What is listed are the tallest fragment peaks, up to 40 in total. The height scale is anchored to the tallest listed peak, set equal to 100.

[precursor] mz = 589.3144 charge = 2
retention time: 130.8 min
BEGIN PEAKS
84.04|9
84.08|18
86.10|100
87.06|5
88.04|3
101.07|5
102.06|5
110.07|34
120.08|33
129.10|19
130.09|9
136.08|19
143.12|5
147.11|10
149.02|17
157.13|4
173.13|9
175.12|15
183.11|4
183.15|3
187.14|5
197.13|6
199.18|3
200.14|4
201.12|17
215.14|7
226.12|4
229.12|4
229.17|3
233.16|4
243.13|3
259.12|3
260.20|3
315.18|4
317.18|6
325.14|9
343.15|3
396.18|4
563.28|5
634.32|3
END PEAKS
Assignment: ISTTDLGPAFR (0.60)
Precursor neutral mass: 1176.614 Da
Ion assignments: 86.10 Imm-L/I, 88.04 Imm-D, 120.08 Imm-F, 173.13 a2, 175.12 y1, 183.11 b2-H2O, 201.12 b2, 226.12 int. GPA, 229.12 int. DL

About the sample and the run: The sample was sourced from Schistosoma mansoni. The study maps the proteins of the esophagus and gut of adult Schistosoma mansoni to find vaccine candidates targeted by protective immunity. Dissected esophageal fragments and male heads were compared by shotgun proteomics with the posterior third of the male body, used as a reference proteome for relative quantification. Sample conditions: material: male posterior third (back end); time: adult, 45 days after mouse infection; sex: male. The digest was prepared with trypsin.